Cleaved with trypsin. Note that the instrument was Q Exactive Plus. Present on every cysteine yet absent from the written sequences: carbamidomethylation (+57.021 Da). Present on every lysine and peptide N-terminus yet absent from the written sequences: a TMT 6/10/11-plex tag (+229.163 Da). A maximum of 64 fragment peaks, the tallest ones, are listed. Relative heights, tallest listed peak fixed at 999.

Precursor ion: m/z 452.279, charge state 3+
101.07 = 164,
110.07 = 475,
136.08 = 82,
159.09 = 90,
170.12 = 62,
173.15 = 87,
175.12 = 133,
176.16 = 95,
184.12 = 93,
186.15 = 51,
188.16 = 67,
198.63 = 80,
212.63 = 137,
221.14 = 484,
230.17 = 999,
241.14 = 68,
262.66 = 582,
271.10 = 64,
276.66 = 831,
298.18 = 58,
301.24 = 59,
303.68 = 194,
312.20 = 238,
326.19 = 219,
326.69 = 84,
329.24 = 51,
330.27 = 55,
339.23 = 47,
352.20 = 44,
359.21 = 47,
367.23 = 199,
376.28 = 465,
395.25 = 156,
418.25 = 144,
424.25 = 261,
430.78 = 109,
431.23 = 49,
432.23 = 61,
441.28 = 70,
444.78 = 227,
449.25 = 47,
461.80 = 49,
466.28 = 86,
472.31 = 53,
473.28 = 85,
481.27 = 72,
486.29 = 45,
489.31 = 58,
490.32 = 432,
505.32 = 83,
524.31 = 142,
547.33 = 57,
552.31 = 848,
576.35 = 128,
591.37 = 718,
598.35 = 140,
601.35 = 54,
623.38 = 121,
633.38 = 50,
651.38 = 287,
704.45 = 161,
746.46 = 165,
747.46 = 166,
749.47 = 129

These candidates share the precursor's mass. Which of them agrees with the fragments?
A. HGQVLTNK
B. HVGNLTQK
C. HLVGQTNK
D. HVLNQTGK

Answer: A
b and y ion matches: 12 for A, 3 for B, 5 for C and 3 for D.

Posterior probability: 0.99
Matched peaks: 230.17 = cleaved tag, 552.31 = b3, 276.66 = b3²⁺, 591.37 = y3, 110.07 = imm. H, 376.28 = y1, 490.32 = y2, 651.38 = b4, 424.25 = b2, 326.19 = b4²⁺, 367.23 = b1, 746.46 = b5-H2O, 101.07 = imm. Q, 704.45 = y4, 524.31 = a3, 212.63 = b2²⁺, 623.38 = a4, 184.12 = b1²⁺, 481.27 = b7-H2O²⁺, 472.31 = y2-H2O, 339.23 = a1, 486.29 = y7-NH3²⁺